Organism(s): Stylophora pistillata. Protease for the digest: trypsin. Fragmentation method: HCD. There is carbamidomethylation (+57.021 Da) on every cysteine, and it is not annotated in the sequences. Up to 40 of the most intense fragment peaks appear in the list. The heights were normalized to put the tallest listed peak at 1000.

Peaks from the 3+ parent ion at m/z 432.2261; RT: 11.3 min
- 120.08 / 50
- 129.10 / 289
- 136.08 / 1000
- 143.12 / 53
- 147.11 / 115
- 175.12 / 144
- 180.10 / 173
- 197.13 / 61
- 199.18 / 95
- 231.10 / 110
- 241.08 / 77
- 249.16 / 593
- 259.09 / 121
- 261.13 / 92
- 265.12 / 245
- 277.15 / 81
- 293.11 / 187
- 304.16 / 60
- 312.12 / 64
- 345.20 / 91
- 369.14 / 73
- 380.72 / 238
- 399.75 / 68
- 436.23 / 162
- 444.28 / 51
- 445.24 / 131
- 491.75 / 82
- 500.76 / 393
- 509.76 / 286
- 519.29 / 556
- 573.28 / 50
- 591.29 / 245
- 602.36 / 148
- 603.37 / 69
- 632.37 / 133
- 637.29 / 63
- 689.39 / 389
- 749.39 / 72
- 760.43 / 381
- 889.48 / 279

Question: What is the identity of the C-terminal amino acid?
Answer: R (arginine).

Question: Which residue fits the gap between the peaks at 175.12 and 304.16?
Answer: The two peaks differ by 129.04; this matches glutamate (E), residue mass 129.04.

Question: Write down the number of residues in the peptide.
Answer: Peptide length = 11 residues.

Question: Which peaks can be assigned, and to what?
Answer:
y1+ 175.12
y2+ 304.16
y4+ 519.29
y5+ 632.37
y6+ 689.39
y6++ 345.20
y7+ 760.43
y7++ 380.72
y8+ 889.48
y8++ 445.24
y9++ 509.76
y10++ 591.29
b2+ 277.15
y8-H2O++ 436.23
y9-H2O++ 500.76
a2+ 249.16
internal EE-CO 231.10
internal EE-H2O 241.08
internal EE 259.09
internal YE-CO 265.12
internal YE 293.11
Imm-Y 136.08

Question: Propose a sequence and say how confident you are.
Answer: LYEEAGISKER (confidence 0.99)